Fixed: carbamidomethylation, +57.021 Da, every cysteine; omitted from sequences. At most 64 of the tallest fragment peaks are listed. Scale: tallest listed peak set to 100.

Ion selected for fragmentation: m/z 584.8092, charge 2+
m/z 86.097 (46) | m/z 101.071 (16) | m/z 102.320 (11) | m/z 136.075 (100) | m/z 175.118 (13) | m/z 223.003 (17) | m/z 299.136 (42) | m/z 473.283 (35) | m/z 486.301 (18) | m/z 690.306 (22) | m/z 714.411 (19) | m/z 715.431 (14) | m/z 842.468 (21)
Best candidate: YYQQIAINR, 90%
Intensity explained: 73%
Bonds covered: 3 of 8
Protein: Type I restriction-modification system, R subunit (hsdR, A0A0H2ZM06)
Location: 171-179
Neutral mass: 1167.604 Da
Assignments:
m/z 86.097 (46) imm. L/I | m/z 101.071 (16) imm. Q | m/z 102.320 (11) ? | m/z 136.075 (100) imm. Y | m/z 175.118 (13) y1 | m/z 223.003 (17) ? | m/z 299.136 (42) a2 | m/z 473.283 (35) y4 | m/z 486.301 (18) ? | m/z 690.306 (22) ? | m/z 714.411 (19) ? | m/z 715.431 (14) ? | m/z 842.468 (21) y7

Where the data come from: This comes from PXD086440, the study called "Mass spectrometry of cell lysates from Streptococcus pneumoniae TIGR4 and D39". Species listed for the study: Streptococcus pneumoniae TIGR4 and Streptococcus pneumoniae D39. The sample: strain: D39; genotype: wild type; material: cell lysate; extract: size-exclusion fractions 4-5, >10 kDa, SDS-PAGE band. Proteolysis was carried out with trypsin. Measured on Q Exactive HF.